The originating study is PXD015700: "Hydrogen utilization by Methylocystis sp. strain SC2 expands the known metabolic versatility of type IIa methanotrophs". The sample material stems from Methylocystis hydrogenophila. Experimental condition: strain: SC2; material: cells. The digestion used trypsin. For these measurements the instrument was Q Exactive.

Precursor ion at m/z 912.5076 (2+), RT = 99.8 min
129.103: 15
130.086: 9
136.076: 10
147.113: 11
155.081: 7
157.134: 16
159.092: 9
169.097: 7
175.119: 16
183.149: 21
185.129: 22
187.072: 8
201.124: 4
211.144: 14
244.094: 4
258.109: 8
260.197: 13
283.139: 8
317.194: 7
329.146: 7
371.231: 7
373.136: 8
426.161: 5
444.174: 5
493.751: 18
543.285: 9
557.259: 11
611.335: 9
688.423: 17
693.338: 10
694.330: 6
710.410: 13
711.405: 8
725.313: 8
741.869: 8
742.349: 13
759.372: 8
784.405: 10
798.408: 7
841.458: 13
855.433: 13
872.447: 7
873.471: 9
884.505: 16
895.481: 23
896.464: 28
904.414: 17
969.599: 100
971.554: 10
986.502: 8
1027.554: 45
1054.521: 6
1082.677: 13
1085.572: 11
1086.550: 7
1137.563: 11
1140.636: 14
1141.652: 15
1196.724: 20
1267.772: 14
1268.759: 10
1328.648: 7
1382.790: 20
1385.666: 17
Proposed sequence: LAEGADANLPALSLEVLK
Estimated confidence: high
Modified residues: none
Formula: C81H138N20O27
Mass error: -1.9 ppm
Intensity explained: 37%
Precursor neutral mass: 1823.001 Da
Assigned peaks: y9 at 969.599, b2 at 185.129, y13 at 1382.790, y11 at 1196.724, y6 at 688.423, a2 at 157.134, y1-H2O at 129.103, y12 at 1267.772, y10 at 1082.677, y2 at 260.197, y1 at 147.113, b6 at 557.259, y1-NH3 at 130.086, b8-NH3 at 725.313, EGAD internal at 373.136, AEG internal at 258.109, AEGA internal at 329.146, GAD internal at 244.094